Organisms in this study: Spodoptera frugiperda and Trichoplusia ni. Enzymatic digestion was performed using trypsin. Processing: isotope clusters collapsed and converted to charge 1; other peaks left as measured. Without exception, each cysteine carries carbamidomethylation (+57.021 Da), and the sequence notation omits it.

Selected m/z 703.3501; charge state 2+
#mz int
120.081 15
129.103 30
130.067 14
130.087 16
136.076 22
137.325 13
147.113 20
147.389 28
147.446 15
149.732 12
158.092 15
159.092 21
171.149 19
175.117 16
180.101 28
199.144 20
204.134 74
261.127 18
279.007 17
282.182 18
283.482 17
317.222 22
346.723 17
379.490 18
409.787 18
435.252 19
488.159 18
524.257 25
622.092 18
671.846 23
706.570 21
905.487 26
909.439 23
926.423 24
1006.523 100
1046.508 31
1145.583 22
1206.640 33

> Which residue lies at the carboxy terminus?
The residue is lysine (K).

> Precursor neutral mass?
(m/z − 1.00728) × 2 = 1404.686 Da.

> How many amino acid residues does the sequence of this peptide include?
The peptide is 11 residues long.

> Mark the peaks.
147.113: y1 +K | 204.134: y2 +G | 317.222: y3 +L | 909.439: y7 | 1046.508: y8 +H | 1145.583: y9 +V | 261.127: b2 +LM[+15.9949] | 926.423: b7 | 129.103: y1-H2O | 130.087: y1-NH3 | 136.076: imm. Y | 159.092: imm. W

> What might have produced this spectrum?
#1 LM[+15.9949]VHNWEYLGK (prob. 0.99)

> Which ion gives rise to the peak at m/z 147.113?
The ion y1 gives the peak at m/z 147.113; it corresponds to the last residue (K), charge 1+.

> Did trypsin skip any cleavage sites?
No, none.

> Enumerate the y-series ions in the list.
y1, y2, y3, y7, y8 and y9.

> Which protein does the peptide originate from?
V-type proton ATPase subunit H isoform X1 (LOC118271665, A0A9R0D7N0, Spodoptera frugiperda), residues 517 to 527 (shared; other genes: 2).